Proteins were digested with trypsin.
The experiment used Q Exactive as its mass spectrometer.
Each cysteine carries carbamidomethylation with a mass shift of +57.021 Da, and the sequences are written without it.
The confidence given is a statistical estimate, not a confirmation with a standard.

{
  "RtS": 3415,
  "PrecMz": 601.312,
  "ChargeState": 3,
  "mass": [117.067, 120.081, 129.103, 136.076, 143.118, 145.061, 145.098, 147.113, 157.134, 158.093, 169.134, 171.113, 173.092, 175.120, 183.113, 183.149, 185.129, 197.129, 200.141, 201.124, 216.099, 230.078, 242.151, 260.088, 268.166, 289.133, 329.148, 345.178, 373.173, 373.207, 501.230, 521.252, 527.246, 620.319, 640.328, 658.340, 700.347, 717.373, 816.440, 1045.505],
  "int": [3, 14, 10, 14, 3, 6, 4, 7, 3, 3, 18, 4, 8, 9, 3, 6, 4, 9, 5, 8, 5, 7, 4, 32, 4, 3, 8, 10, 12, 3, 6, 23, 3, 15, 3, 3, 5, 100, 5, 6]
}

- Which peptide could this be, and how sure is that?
  #1 SGDIITAVNDVPVTNMR (firm)

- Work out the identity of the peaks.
  y1 +R: 175.120
y4 +TNM: 521.252
y5 +V: 620.319
y6 +P: 717.373
y7 +V: 816.440
y9 +ND: 1045.505
b2 +SG: 145.061
b3 +D: 260.088
b4 +I: 373.173
b7 +ITA: 658.340
y1-NH3: 158.093
y2-NH3: 289.133
y6-NH3: 700.347
b7-H2O: 640.328
a2: 117.067
a4: 345.178
int AV-CO: 143.118
int TA-CO: 145.098
int VP-CO: 169.134
int AV: 171.113
int TA: 173.092
int VT-H2O: 183.113
int VP: 197.129
int VT: 201.124
int TN: 216.099
int ND: 230.078
int VND: 329.148

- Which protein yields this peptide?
  Peptidase Do (HMPREF9195_00535, A0AA87NSB3, Treponema medium), residues 453 to 469.

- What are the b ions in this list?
  b2, b3, b4 and b7.